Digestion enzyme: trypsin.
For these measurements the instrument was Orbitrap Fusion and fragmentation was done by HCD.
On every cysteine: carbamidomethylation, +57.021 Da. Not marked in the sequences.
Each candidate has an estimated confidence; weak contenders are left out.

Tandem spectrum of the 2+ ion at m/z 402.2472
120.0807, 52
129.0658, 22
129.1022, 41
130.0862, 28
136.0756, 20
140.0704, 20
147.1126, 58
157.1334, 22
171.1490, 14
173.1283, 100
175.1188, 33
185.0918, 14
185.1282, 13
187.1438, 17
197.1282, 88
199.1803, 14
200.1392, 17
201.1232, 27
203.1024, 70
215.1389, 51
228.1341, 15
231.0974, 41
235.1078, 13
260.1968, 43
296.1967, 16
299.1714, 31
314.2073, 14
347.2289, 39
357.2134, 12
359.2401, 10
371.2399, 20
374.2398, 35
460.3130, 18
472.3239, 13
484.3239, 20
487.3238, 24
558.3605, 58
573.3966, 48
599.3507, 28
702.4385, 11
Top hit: TELISIK
Confidence: high, 90%
Formula: C36H66N8O12 | Monoisotopic mass: 802.4800 Da | Mass error: -0.2 ppm | Explained intensity: 35% | Neutral mass: 802.480 Da | Order taken from the database: none
Identified fragments: 129.1022 [y1-H2O], 130.0862 [y1-NH3], 147.1126 [y1], 203.1024 [a2], 231.0974 [b2], 260.1968 [y2], 296.1967 [internal LIS-H2O], 314.2073 [internal LIS], 347.2289 [y3], 460.3130 [y4], 573.3966 [y5], 702.4385 [y6]